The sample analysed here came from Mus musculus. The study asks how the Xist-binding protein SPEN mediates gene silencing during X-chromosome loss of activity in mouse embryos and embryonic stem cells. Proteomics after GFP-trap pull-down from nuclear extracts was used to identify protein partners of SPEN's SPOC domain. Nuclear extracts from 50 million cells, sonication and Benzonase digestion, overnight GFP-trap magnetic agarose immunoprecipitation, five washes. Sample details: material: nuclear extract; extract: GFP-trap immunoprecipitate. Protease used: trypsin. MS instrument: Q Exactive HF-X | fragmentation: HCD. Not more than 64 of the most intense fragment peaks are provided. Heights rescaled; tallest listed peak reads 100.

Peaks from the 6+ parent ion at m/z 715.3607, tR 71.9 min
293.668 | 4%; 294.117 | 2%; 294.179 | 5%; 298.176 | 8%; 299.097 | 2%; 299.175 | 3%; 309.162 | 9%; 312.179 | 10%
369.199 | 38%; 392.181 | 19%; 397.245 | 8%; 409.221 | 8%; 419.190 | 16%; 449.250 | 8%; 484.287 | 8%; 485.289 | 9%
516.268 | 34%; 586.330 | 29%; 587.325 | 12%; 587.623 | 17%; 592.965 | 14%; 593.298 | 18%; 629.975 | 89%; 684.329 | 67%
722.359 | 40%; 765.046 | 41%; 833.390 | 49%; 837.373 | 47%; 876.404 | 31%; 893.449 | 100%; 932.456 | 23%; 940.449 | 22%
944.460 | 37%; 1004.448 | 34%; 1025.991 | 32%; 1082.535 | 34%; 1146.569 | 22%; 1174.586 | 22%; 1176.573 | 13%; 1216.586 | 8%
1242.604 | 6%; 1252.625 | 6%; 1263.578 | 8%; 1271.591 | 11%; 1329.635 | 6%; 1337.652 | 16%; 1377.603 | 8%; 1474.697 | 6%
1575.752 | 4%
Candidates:
1. LRVDFADTEHRYQQQYLQPLPLTHYELVTDTFGHR | 99%
Modifications: none | Formula: C194H288N54O57 | Monoisotopic mass: 4286.1297 Da | Explained intensity: 57% | Protein's organism: Mus musculus
Marked peaks: {"312.18": "y2", "369.20": "y3", "516.27": "y4", "309.16": "y5^2+", "833.39": "y7", "932.46": "y8", "1174.59": "y10", "1337.65": "y11", "1474.70": "y12", "1575.75": "y13", "893.45": "y15^2+", "484.29": "b4", "944.46": "b15^2+", "629.98": "b15^3+", "1025.99": "b16^2+", "684.33": "b16^3+", "1082.54": "b17^2+", "1146.57": "b18^2+", "449.25": "internal-PLTH"}